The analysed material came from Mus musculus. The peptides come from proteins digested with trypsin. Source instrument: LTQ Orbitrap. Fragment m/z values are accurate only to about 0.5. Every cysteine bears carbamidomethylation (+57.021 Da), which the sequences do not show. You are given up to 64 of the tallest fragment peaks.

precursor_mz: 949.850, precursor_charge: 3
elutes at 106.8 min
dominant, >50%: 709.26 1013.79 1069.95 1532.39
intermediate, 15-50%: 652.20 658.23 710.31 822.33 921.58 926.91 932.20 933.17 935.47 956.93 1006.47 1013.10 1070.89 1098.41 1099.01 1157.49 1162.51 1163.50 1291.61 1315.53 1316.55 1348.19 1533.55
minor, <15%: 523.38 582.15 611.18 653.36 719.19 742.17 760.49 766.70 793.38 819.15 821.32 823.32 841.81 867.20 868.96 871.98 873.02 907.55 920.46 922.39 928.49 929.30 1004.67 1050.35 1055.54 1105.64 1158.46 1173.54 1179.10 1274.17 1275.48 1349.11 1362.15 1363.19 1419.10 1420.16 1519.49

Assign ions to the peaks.
652.20 = y5 | 709.26 = y6 +G | 822.33 = y7 +I | 935.47 = y8 +I | 1006.47 = y9 +A | 1105.64 = y10 +V | 1315.53 = y12 +PL | 658.23 = y12^2+ | 582.15 = b5 | 1162.51 = b9 | 766.70 = b13^2+ | 871.98 = b15^2+ +PL | 921.58 = b16^2+ +V | 956.93 = b17^2+ +A | 1013.79 = b18^2+ +I | 1099.01 = b20^2+ +IG | 1348.19 = b24^2+ | 1069.95 = b19^2+ or y19^2+ | 1291.61 = b23^2+ or b10 | 653.36 = y5 isotope | 823.32 = y7 isotope | 1163.50 = b9 isotope | 1316.55 = y12 isotope

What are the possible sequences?
- LLNQLQYCEEAGIPLVAIIGEQELK(+6) (99%)

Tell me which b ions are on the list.
b5, b9, b13, b15, b16, b17, b18, b20 and b24.

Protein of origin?
Histidine--tRNA ligase, cytoplasmic (Hars1, Q61035), residues 448 to 472.

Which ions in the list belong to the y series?
y5, y6, y7, y8, y9, y10 and y12.